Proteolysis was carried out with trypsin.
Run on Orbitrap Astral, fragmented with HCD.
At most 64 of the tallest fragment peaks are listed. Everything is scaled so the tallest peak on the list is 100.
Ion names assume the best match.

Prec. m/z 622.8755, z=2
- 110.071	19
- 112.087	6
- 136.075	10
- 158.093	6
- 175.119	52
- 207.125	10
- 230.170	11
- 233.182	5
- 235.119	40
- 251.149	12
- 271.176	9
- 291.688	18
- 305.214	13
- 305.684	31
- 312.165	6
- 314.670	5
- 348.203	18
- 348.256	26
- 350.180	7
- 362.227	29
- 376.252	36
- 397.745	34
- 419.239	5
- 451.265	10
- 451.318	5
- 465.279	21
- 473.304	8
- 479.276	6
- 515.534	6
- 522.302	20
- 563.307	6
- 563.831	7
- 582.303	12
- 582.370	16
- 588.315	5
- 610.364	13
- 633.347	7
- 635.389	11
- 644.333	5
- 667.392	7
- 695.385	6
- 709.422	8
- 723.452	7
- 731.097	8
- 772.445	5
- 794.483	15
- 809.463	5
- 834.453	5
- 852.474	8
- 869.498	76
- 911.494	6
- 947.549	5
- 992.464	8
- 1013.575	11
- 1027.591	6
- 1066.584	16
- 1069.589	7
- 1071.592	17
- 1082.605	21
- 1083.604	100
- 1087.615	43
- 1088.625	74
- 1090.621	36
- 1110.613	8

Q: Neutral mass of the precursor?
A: Evaluating 2 × (m/z − 1.00728) gives 1243.736 Da.

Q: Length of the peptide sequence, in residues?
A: Peptide length = 8 residues.

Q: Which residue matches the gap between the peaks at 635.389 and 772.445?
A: The spacing of 137.056 matches histidine (H), whose residue mass is 137.059.

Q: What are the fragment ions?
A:
- y_1, 175.12
- y_3, 451.27
- y_4, 522.30
- y_5, 635.39
- y_6, 772.45
- y_7, 869.50
- b_1, 376.25
- b_2, 473.30
- b_3, 610.36
- b_4, 723.45
- b_4++, 362.23
- b_5, 794.48
- b_5++, 397.75
- b_6++, 479.28
- y_1-NH3, 158.09
- y_2-NH3, 271.18
- y_7-NH3, 852.47
- a_1, 348.26
- a_3, 582.37
- int PHL, 348.20
- int PHLA, 419.24
- int PHLAY, 582.30
- int PHLAYL, 695.39
- Imm-H, 110.07
- Imm-R-NH3, 112.09
- Imm-Y, 136.08
- cleaved tag, 305.21

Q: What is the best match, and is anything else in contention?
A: (+304.21)-APHLAYLR
Estimated confidence: very high

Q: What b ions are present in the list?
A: b1, b2, b3, b4, b5 and b6.

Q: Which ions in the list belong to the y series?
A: y1, y3, y4, y5, y6 and y7.